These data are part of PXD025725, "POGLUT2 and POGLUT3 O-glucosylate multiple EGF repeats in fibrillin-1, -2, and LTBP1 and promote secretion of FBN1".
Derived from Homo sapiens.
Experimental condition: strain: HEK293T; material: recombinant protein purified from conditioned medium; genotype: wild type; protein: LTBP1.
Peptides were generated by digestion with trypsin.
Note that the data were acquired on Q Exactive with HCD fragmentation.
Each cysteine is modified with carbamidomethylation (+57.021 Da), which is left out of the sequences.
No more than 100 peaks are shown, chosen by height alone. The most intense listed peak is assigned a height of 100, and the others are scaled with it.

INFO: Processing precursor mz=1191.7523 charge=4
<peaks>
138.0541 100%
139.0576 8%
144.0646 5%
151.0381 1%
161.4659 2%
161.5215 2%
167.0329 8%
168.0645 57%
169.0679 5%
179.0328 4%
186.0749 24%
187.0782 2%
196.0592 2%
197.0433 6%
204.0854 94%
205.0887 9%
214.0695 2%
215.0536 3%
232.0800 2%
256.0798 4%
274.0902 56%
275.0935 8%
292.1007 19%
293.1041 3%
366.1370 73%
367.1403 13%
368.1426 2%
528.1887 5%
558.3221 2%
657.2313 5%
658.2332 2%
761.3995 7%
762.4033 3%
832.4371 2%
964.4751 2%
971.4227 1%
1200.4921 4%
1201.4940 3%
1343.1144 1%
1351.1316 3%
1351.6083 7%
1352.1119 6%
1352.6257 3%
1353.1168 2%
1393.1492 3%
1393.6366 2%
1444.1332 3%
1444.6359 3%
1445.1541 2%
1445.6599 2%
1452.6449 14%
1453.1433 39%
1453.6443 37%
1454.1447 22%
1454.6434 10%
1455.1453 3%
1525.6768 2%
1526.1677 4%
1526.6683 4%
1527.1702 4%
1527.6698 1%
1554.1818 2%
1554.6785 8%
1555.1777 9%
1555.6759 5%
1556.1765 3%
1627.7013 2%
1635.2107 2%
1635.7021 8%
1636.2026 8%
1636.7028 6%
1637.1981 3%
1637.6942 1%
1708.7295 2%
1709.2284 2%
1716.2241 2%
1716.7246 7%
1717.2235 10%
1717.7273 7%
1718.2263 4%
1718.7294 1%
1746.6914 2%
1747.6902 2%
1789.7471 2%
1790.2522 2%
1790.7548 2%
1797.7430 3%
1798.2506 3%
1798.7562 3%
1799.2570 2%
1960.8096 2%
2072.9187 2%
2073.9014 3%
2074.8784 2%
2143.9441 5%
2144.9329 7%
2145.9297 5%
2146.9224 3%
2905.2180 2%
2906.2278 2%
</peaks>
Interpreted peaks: none
Matches: unknown
Precursor neutral mass: 4762.980 Da